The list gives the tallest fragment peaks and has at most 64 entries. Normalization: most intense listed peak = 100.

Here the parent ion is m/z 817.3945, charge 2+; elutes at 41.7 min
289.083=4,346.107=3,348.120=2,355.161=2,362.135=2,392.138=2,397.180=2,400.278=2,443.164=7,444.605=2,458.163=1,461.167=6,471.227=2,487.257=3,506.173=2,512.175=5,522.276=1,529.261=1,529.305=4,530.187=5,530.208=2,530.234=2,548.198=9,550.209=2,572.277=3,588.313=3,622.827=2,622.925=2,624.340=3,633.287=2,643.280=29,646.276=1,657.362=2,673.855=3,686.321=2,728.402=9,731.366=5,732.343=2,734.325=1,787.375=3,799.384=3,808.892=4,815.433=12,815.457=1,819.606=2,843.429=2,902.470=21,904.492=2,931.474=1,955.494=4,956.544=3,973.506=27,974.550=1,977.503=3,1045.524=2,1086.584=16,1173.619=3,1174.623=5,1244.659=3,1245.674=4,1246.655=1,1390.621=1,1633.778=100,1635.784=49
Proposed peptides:
* (+42.01)-MDTASIASSAQERPK (99%)
PTMs: acetylation on the N-terminus
Chemical formula: C66H112N20O26S
Theoretical neutral mass: 1632.7777 Da
Precursor error: -2.0 ppm
Intensity explained: 66%
Backbone bonds with an ion: 11 of 14
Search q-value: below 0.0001
Observed mass: 1632.774 Da
Explained peaks: 1633.778 = p; 643.280 = b6-H2O; 973.506 = y9; 902.470 = y8; 1086.584 = y10; 815.433 = y7; 548.198 = b5; 728.402 = y6; 443.164 = b4-H2O; 461.167 = b4; 530.187 = b5-H2O; 289.083 = b2; 808.892 = p-NH3++; 955.494 = y9-H2O; 529.305 = y4; 1244.659 = y12; 1173.619 = y11; 487.257 = y9++; 622.827 = y12++; 362.135 = a3; 657.362 = y5; 1390.621 = b13

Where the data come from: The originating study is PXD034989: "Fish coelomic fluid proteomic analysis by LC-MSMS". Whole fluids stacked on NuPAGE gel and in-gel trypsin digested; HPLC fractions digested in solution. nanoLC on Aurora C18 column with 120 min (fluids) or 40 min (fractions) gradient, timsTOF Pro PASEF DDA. Digestion: trypsin. Spectra were acquired on timsTOF Pro.